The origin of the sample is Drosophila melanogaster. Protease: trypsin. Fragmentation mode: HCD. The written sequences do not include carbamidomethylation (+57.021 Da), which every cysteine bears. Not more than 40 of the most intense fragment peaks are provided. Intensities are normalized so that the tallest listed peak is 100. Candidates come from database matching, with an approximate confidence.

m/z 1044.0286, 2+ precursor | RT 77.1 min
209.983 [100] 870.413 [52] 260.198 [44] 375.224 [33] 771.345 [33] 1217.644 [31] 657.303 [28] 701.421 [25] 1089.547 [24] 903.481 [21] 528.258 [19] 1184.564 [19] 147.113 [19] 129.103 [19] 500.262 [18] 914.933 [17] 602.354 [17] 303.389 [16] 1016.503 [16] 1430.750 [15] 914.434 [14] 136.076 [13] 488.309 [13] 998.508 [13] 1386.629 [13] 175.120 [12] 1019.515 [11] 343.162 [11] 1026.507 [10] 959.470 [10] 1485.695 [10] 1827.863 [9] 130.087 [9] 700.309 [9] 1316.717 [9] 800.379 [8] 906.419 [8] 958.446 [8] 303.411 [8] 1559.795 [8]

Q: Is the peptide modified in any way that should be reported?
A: None.

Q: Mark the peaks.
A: 129.103 y1-H2O, 130.087 y1-NH3, 136.076 Imm-Y, 147.113 y1, 260.198 y2, 343.162 int(ENV), 375.224 y3, 488.309 y4, 500.262 a5, 528.258 b5, 602.354 y5, 657.303 b6, 701.421 y6, 771.345 b7, 800.379 b15^2+, 870.413 b8, 903.481 y8, 914.434 b17^2+, 914.933 b17^2+ isotope, 998.508 b9, 1089.547 y10, 1184.564 b11, 1217.644 y11, 1316.717 y12, 1386.629 b13, 1430.750 y13, 1485.695 b14, 1559.795 y14, 1827.863 b17

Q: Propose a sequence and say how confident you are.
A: VAYGHENVKADSDVNIDLK
How sure: confident, 99%
Alternatives: none

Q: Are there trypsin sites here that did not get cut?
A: Yes; the enzyme missed 1, after K9.